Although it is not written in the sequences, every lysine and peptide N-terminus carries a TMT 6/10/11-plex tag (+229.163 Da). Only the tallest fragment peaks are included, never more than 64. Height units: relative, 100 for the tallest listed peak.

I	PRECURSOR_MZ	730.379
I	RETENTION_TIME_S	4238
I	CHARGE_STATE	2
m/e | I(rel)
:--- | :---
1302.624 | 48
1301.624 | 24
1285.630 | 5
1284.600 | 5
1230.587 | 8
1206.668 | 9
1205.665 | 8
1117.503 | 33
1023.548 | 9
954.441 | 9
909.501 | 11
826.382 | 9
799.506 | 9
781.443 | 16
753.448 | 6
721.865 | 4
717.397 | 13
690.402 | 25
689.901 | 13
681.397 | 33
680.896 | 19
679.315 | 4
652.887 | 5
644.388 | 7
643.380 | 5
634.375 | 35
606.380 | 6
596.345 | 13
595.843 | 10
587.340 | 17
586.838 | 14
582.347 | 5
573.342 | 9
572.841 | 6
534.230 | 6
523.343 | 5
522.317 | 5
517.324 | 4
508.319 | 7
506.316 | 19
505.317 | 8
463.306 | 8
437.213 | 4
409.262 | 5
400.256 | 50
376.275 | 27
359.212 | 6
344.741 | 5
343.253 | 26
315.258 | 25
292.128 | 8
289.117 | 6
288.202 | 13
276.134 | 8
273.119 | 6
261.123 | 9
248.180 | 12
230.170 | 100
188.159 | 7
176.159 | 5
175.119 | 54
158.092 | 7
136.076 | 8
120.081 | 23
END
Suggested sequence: IYQFQNFDR, 99%
Modifications: only the fixed ones; Elemental formula: C65[13C]4H99N16[15N]O18; Bond coverage: 7 of 8; Source protein: Pre-rRNA-processing protein TSR1 homolog (Tsr1, Q9VP47); Location: 532-540; Observed mass: 1458.743 Da
Peak labels:
230.170 → tag ion
175.119 → y1
634.375 → b3
1117.503 → y8
343.253 → b1
315.258 → a1
120.081 → imm F
506.316 → b2
781.443 → b4
909.501 → b5
826.382 → y6
954.441 → y7
1023.548 → b6
136.076 → imm Y
276.134 → y4^2+
158.092 → y1-NH3
753.448 → a4
534.230 → y4-NH3
606.380 → a3
273.119 → y2-NH3
1285.630 → b8
437.213 → y3
679.315 → y5
721.865 → precursor-NH3^2+

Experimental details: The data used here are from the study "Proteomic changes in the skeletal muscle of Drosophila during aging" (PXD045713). The sample analysed here came from Drosophila melanogaster. Proteolysis was carried out with trypsin. The spectra come from Orbitrap Fusion, and fragmentation was by HCD.